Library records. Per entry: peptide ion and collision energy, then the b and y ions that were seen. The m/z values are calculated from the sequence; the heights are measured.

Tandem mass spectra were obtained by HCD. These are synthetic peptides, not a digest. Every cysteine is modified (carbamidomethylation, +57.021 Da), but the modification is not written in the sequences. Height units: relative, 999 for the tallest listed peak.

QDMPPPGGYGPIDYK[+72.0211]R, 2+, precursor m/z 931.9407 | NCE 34
175.119	270	y1
244.093	302	b2
375.133	119	b3
538.298	318	y3
647.825	167	y11(2+)
696.351	999	y12(2+)
744.878	474	y13(2+)
863.462	109	y6
920.484	251	y7
1140.568	118	y9
1197.590	105	y10
1294.643	514	y11
1391.695	472	y12
1488.748	246	y13

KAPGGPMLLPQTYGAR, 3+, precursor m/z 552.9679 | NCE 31
175.119	764	y1
200.139	135	b2
254.648	154	b6(2+)
320.168	70	b7(2+)
354.214	20	b4
376.710	84	b8(2+)
411.235	85	b5
433.252	101	b9(2+)
453.246	75	y8(2+)
567.289	307	y5
639.328	334	b7
652.345	18	y12(2+)
680.856	14	y13(2+)
695.347	198	y6
706.374	163	b14(2+)
729.382	40	y14(2+)
752.412	317	b8
792.400	999	y7
865.496	187	b9
905.484	11	y8
1149.609	45	y10

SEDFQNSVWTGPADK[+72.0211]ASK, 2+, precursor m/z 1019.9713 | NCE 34
147.113	180	y1
217.082	202	b2
234.145	90	y2
305.182	126	y3
332.109	526	b3
479.177	117	b4
505.298	383	y4
607.236	117	b5
620.325	204	y5
788.415	384	y7
845.436	919	y8
946.484	677	y9
1132.563	999	y10
1231.632	279	y11
1318.664	170	y12
1432.707	208	y13

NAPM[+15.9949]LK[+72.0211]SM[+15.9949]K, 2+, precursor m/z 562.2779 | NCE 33
147.113	88	y1
186.087	179	b2
283.140	29	b3
294.148	38	y2
381.180	119	y3
421.212	12	y6(2+)
469.738	999	y7(2+)
505.256	35	y8(2+)
581.296	105	y4
694.380	227	y5
743.376	12	b6
841.416	114	y6
938.469	372	y7
1009.506	18	y8

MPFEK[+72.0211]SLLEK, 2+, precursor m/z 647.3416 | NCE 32
147.113	740	y1
229.101	431	b2
276.155	318	y2
376.169	300	b3
389.239	403	y3
502.324	79	y4
505.212	395	b4
533.295	326	y8(2+)
574.289	400	b9(2+)
581.821	999	y9(2+)
589.356	284	y5
789.472	220	y6
918.514	653	y7
1018.528	49	b8
1065.583	555	y8
1162.635	495	y9

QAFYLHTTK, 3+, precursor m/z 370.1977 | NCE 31
147.113	659	y1
200.103	312	b2
243.637	538	y4(2+)
248.160	203	y2
300.179	475	y5(2+)
347.171	31	b3
349.208	932	y3
380.692	17	b6(2+)
381.711	999	y6(2+)
455.245	617	y7(2+)
481.740	129	b8(2+)
486.267	997	y4
490.764	107	y8(2+)
599.351	903	y5
762.414	455	y6
909.483	9	y7

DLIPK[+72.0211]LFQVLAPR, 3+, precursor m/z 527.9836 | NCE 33
175.119	163	y1
229.118	984	b2
272.172	304	y2
342.202	122	b3
343.209	517	y3
456.293	999	y4
555.361	614	y5
620.874	432	y10(2+)
639.371	69	b5
683.420	364	y6
830.488	537	y7
943.572	617	y8
1143.688	203	y9

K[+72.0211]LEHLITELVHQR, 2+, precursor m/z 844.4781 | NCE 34
175.119	392	y1
303.178	101	y2
314.207	177	b2
440.236	209	y3
443.250	199	b3
539.305	109	y4
580.309	351	b4
623.357	264	y10(2+)
652.389	173	y5
687.878	110	y11(2+)
693.393	300	b5
744.420	46	y12(2+)
781.432	195	y6
806.477	180	b6
882.479	650	y7
995.563	999	y8
1036.567	82	b8
1108.647	580	y9
1149.651	98	b9
1245.706	307	y10
1248.720	69	b10
1374.749	230	y11

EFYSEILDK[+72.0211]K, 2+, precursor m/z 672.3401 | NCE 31
147.113	999	y1
277.118	256	b2
347.229	677	y2
440.182	30	b3
462.256	564	y3
527.214	15	b4
575.340	598	y4
688.424	393	y5
769.340	21	b6
817.467	240	y6
904.499	865	y7
1067.562	315	y8

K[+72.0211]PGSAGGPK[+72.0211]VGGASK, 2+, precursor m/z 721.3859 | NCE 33
147.113	200	y1
234.145	263	y2
298.176	176	b2
305.182	76	y3
355.198	229	b3
362.203	115	y4
419.225	536	y5
442.230	141	b4
512.277	66	b10(2+)
513.267	96	b5
518.293	228	y6
621.328	999	y14(2+)
724.362	109	b8
815.462	257	y8
872.484	248	y9
924.479	99	b9
929.505	669	y10
1000.542	319	y11
1023.547	81	b10
1087.574	269	y12
1144.596	667	y13
1241.648	584	y14

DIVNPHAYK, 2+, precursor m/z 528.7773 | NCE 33
147.113	210	y1
229.118	842	b2
308.166	45	y5(2+)
310.176	138	y2
328.187	133	b3
365.188	63	y6(2+)
381.213	249	y3
414.722	76	y7(2+)
442.230	25	b4
518.272	379	y4
615.325	999	y5
676.341	36	b6
729.368	451	y6
747.378	19	b7
828.436	816	y7

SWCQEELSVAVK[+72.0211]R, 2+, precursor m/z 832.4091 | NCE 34
175.119	999	y1
274.119	240	b2
375.235	177	y2
474.303	100	y3
545.341	327	y4
644.409	140	y5
731.441	478	y6
844.525	391	y7
973.568	289	y8
1102.610	392	y9
1230.669	347	y10

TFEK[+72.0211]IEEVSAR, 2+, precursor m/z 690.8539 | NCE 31
175.119	178	y1
249.123	166	b2
333.188	71	y3
345.674	5	y6(2+)
378.166	50	b3
432.257	46	y4
502.275	27	y8(2+)
561.299	93	y5
566.796	13	y9(2+)
568.280	15	b9(2+)
578.282	49	b4
640.330	8	y10(2+)
691.366	999	b5
803.426	216	y7
820.409	11	b6
1003.542	173	y8
1132.584	135	y9
1135.552	1	b9